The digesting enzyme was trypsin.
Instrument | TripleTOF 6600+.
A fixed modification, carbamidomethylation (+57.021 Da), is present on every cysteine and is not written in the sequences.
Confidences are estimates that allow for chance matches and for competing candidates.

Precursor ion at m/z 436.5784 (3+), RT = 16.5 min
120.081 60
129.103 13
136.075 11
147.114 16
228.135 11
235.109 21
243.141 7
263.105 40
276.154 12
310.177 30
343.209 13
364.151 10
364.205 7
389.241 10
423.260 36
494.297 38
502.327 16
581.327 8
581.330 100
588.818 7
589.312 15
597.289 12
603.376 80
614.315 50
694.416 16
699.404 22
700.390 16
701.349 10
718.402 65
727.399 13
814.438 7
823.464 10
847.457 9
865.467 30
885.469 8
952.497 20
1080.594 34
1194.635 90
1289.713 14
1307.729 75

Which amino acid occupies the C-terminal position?
Lysine, i.e. K.

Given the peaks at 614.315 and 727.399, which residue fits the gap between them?
That is a gap of 113.084, so it matches leucine or isoleucine (L/I) (residue mass 113.084).

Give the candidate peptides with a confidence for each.
LNKEELSALYK
Match confidence: 99%

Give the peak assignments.
581.330 y5
1194.635 y10
1307.729 p
614.315 b5
494.297 y4
423.260 y3
1080.594 y9
310.177 y2
699.404 a6
952.497 y8
694.416 y6
147.114 y1
589.312 y10-NH3(2+)
727.399 b6
129.103 y1-H2O
597.289 b5-NH3
136.075 Imm-Y
228.135 b2
823.464 y7
885.469 b8
814.438 b7
243.141 b4(2+)
588.818 y10-H2O(2+)
364.205 b6(2+)